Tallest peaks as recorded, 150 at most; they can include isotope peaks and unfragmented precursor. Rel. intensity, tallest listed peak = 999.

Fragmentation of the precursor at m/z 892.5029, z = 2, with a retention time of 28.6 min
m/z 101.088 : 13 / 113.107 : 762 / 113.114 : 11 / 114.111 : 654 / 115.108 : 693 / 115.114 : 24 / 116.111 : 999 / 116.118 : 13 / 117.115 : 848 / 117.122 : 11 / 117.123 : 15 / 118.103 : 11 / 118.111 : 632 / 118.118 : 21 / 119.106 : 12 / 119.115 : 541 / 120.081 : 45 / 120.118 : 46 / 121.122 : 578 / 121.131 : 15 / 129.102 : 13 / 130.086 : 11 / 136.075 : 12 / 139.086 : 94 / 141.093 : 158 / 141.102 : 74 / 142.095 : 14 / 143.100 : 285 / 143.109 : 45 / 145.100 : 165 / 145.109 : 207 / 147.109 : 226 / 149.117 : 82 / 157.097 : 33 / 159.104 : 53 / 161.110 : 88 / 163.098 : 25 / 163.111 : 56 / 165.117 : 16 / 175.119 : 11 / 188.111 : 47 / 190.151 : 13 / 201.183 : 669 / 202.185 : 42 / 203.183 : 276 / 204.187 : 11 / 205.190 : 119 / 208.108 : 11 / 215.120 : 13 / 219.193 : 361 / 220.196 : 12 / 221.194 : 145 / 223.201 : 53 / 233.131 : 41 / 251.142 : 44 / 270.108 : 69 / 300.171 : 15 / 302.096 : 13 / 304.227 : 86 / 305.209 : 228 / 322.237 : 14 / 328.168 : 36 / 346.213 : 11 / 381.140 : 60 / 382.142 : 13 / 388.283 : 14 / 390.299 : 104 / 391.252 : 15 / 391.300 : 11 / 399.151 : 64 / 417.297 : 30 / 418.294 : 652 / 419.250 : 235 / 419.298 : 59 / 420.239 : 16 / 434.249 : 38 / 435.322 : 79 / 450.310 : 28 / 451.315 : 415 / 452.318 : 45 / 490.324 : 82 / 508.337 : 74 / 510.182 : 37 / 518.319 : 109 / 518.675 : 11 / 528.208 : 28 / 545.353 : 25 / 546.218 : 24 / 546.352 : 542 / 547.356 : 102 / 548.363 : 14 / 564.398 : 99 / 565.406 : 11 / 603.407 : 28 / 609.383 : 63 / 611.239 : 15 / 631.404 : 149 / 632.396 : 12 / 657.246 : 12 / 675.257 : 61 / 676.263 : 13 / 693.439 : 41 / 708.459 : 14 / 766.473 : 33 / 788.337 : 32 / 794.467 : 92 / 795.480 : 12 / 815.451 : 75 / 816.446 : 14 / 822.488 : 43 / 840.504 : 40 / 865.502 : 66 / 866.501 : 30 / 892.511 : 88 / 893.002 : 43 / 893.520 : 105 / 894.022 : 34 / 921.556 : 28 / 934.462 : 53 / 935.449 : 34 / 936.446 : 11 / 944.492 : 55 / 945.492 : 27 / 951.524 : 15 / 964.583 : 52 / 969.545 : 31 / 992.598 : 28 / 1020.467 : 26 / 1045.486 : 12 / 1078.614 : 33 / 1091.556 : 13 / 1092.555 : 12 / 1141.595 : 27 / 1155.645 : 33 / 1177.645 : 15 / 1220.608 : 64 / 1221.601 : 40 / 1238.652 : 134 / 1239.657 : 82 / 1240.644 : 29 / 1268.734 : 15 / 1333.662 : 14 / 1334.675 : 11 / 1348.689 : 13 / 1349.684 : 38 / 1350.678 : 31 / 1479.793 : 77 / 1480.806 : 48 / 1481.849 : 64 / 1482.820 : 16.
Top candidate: [iTRAQ8plex]-LQPGDEFEIK[iTRAQ8plex]
How sure: 99%
Also possible: nothing close
PTMs: an iTRAQ 8-plex tag on the N-terminus and an iTRAQ 8-plex tag on K10
Chemical formula: C67[13C]14H130N18[15N]2O24
Calculated mass: 1782.9977 Da
Error: -3.6 ppm
Explained intensity: 60%
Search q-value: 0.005
Source protein: Transcriptional regulator (MAE_13690, B0JU03)
Position in protein: 100-109
Precursor neutral mass: 1782.991 Da
Peptide ends: one end was not made by the enzyme
Order not shown by the fragments: G4-D5
Ion assignments: reporter ion at 116.111; reporter ion at 117.115; reporter ion at 113.107; reporter ion at 115.108; reporter ion at 114.111; b(1) at 418.294; reporter ion at 118.111; reporter ion at 121.122; b(2) at 546.352; reporter ion at 119.115; y(1) at 451.315; cleaved tag at 305.209; y(8) at 1238.652; a(1) at 390.299; b(2) M+1 at 547.356; y(2) at 564.398; y(8) M+1 at 1239.657; b(5) at 815.451; int. PGD at 270.108; int. PGDE at 399.151; b(8) at 1220.608; int. PGDEFE at 675.257; b(1) M+1 at 419.298; b(6) at 944.492; reporter ion at 120.118; y(1) M+1 at 452.318; y(4)-18 at 822.488; y(3) at 693.439; y(4) at 840.504; b(8) M+1 at 1221.601; y(9)-17 at 1349.684; y(9)-17 M+1 at 1350.678; y(5) at 969.545; y(7) at 1141.595; b(6) M+1 at 945.492; reporter ion at 115.114; int. PGDEF at 546.218; reporter ion at 118.118; b(2) M+2 at 548.363; int. GDE at 302.096; b(7) at 1091.556; y(9)-18 at 1348.689; int. PGDEFE M+1 at 676.263; reporter ion at 116.118; b(7) M+1 at 1092.555; reporter ion at 119.106; y(2) M+1 at 565.406; reporter ion at 117.122; reporter ion at 113.114; a(1) M+1 at 391.300; reporter ion at 118.103

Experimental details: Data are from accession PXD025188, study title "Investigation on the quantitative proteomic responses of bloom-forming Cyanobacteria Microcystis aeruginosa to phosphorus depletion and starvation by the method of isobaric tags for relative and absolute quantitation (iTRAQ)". The sample was obtained from Microcystis aeruginosa. The sample: strain: FACHB-905; material: cells; medium: BG-11 with varied phosphorus; time: 7 days; mixed conditions: phosphorus 5.4 mg/L (2 replicates), 0.054 mg/L (3 replicates), 0 mg/L (3 replicates); fraction: SCX fraction 6. Proteins were proteolysed with trypsin. Instrument: Q Exactive HF (fragmentation by HCD).